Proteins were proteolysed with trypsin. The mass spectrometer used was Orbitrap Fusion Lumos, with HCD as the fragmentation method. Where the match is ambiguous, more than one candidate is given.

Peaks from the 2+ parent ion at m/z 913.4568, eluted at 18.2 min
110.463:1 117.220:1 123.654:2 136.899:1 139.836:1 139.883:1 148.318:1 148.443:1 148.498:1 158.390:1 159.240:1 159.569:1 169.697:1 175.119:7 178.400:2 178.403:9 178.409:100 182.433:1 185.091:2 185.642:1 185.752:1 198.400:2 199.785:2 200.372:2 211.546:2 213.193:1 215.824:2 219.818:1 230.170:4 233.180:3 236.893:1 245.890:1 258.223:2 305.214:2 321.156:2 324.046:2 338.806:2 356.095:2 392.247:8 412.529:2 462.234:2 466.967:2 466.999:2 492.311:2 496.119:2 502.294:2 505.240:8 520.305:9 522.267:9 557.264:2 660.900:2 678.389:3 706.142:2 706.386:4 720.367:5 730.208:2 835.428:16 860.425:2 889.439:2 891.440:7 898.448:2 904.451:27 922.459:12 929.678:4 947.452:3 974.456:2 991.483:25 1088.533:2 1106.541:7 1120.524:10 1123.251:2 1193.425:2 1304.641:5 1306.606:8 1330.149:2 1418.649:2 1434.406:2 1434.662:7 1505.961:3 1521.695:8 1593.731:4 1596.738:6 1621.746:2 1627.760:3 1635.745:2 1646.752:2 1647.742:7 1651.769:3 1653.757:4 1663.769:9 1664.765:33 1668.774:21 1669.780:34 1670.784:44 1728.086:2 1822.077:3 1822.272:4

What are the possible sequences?
* (+304.21)-SQWESPSPTPSYR (99%)

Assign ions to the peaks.
* 175.119 = y1
* 522.267 = y4
* 720.367 = y6
* 904.451 = y8
* 991.483 = y9
* 1120.524 = y10
* 1306.606 = y11
* 1434.662 = y12
* 392.247 = b1
* 520.305 = b2
* 706.386 = b3
* 835.428 = b4
* 922.459 = b5
* 1106.541 = b7
* 1304.641 = b9
* 321.156 = y2-NH3
* 505.240 = y4-NH3
* 974.456 = y9-NH3
* 502.294 = b2-H2O
* 1088.533 = b7-H2O
* 492.311 = a2
* 678.389 = a3
* 305.214 = whole tag

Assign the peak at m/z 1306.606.
The annotation at m/z 1306.606 is y11, which stands for the last 11 residues (WESPSPTPSYR), charge 1+.

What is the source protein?
Pre-mRNA-splicing factor ATP-dependent RNA helicase PRP16 (DHX38, Q92620), residues 228 to 240.

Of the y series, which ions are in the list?
y1, y4, y6, y8, y9, y10, y11 and y12.

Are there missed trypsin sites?
None were missed.